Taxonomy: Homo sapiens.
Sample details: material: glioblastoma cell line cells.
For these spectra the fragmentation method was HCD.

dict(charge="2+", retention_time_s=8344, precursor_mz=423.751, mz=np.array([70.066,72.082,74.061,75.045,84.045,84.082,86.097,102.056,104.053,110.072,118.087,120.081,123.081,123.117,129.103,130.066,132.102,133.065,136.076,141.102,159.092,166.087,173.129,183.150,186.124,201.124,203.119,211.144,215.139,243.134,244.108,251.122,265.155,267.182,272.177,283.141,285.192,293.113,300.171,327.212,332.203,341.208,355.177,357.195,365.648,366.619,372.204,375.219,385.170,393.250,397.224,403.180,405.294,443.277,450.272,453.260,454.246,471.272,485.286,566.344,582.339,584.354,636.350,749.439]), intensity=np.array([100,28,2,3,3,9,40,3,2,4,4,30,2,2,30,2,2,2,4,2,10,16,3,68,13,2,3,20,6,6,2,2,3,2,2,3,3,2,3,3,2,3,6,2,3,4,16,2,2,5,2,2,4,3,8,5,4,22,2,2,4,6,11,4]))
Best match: PLWGKVF (prob. 0.99)
Mods: none | Calculated monoisotopic mass: 845.4800 Da | Backbone bonds with an ion: 6 of 6 | Protein: Protein DBF4 homolog A (DBF4, Q9UBU7) | Precursor neutral mass: 845.487 Da
Peak labels: {"70.066": "imm. P", "72.082": "imm. V", "84.082": "imm. K-NH3", "86.097": "imm. L/I", "120.081": "imm. F", "159.092": "imm. W", "166.087": "y1", "183.150": "a2", "186.124": "int GK", "211.144": "b2", "244.108": "int WG", "265.155": "y2", "272.177": "int LW-CO", "285.192": "int GKV", "300.171": "int LW", "332.203": "b6-H2O^2", "341.208": "b6^2", "357.195": "int LWG", "372.204": "int WGK", "375.219": "y6^2", "393.250": "y3", "397.224": "b3", "450.272": "y4", "454.246": "b4", "471.272": "int WGKV", "485.286": "int LWGK", "582.339": "b5", "636.350": "y5", "749.439": "y6"}